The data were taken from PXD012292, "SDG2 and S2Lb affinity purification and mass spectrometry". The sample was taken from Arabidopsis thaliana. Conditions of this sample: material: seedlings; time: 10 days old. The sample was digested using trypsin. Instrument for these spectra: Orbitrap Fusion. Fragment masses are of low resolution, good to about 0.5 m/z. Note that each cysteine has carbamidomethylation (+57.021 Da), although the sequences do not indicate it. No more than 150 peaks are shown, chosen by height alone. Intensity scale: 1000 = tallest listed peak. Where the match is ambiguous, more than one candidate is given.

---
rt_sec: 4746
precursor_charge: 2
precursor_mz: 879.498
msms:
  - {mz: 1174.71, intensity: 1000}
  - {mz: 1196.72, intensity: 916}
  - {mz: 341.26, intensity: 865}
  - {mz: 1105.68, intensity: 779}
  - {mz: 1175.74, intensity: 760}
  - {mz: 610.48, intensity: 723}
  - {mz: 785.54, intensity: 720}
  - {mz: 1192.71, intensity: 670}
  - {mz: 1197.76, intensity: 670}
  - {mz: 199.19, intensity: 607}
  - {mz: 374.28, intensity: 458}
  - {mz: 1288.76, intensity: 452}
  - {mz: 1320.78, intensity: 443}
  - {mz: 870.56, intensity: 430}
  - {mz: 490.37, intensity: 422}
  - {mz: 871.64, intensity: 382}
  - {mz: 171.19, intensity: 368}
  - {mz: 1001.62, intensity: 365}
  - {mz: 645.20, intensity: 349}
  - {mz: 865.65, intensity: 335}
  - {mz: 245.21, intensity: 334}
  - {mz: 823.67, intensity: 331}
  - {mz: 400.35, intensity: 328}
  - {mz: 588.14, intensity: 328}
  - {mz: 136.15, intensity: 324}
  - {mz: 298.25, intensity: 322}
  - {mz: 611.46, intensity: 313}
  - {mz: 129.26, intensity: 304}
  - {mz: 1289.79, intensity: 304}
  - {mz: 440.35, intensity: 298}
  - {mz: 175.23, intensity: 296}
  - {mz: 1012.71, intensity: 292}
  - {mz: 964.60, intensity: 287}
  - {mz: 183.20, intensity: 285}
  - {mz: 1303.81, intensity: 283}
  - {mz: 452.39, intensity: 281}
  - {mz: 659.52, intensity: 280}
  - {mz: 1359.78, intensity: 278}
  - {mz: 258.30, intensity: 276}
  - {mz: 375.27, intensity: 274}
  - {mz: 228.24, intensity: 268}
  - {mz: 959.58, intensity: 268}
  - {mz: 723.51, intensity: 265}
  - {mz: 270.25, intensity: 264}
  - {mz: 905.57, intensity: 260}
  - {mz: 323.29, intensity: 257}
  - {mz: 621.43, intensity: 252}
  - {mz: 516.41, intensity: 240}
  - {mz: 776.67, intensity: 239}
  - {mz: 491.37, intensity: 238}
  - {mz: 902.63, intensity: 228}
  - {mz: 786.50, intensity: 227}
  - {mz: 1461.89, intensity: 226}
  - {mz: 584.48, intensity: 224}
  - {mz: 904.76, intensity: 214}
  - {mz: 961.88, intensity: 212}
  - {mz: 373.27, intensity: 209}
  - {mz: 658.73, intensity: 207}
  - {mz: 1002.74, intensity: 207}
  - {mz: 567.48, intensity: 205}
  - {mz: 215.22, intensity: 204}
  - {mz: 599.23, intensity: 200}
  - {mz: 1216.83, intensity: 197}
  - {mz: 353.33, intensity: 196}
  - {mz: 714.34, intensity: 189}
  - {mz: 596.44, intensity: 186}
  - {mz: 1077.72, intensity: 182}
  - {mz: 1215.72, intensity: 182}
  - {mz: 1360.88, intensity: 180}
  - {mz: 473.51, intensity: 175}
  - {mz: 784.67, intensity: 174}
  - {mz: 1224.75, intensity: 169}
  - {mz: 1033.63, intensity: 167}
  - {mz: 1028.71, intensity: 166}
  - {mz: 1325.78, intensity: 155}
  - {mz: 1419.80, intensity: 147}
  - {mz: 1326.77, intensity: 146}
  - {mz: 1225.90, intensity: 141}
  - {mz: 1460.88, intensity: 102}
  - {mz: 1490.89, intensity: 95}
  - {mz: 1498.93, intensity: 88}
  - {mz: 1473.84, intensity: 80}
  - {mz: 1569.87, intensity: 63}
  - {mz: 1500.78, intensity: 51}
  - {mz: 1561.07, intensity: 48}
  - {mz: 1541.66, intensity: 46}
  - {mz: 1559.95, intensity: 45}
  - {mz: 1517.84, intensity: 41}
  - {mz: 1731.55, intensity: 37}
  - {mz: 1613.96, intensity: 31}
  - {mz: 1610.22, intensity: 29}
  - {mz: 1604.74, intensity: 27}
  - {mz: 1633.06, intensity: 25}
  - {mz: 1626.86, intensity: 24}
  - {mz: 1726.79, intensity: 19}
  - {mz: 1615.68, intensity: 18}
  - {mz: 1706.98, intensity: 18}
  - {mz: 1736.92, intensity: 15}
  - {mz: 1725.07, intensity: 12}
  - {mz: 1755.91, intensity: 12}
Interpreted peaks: {"171.19": "a2", "199.19": "b2", "228.24": "y2-18", "270.25": "a3", "298.25": "b3", "452.39": "b5-18", "490.37": "y4", "567.48": "b6-17", "584.48": "b6", "588.14": "y10^2+", "645.20": "y11^2+", "865.65": "y7", "870.56": "parent-18^2+", "964.60": "y8", "1077.72": "y9", "1174.71": "y10", "1175.74": "y10 isotope", "1288.76": "y11", "1289.79": "y11 isotope", "1359.78": "y12", "1360.88": "y12 isotope", "1460.88": "y13", "1559.95": "y14", "1561.07": "y14 isotope"}
Proposed sequence: VVVTANPIVM[Oxidation]VEPFVK
Confidence in the match: 0.99
Alternative assignments: none close
PTMs: oxidation on M10
Intensity explained: 30%
Cleavages seen: 9 of 15